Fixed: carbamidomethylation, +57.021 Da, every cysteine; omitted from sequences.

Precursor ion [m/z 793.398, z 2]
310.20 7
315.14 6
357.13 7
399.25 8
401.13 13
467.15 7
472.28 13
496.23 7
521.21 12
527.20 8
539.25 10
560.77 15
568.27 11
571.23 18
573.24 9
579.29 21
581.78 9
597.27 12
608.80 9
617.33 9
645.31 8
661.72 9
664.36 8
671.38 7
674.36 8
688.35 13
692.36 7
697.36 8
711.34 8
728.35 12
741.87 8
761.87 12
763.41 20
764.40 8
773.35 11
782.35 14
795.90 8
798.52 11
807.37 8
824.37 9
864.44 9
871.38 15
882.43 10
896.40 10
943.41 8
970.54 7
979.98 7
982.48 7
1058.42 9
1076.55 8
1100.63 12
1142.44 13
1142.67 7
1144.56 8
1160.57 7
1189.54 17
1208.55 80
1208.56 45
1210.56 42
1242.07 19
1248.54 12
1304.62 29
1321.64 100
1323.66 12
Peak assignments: 539.25 -> b10-NH3++, 579.29 -> b5, 674.36 -> b6-H2O, 692.36 -> b6, 763.41 -> b7, 1144.56 -> y10, 1208.55 -> b11, 1304.62 -> b12-NH3, 1321.64 -> b12
Best match: AELQHIATDDNLVF 0.85 or something else 0.15
Modified residues: none | Chemical formula: C70H108N18O24 | Calculated mass: 1584.7784 Da | Matched intensity: 31% | Bonds covered: 6 of 13 | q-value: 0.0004 | From protein: Collagen alpha-3(VI) chain (COL6A3, P12111) | Residues: 387-400 | Organism: Homo sapiens | Observed mass: 1584.781 Da

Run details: The sample is from Homo sapiens. The protein sample was treated with trypsin for digestion. The measurements were made on timsTOF Pro. Processing: isotope clusters collapsed and converted to charge 1; other peaks left as measured.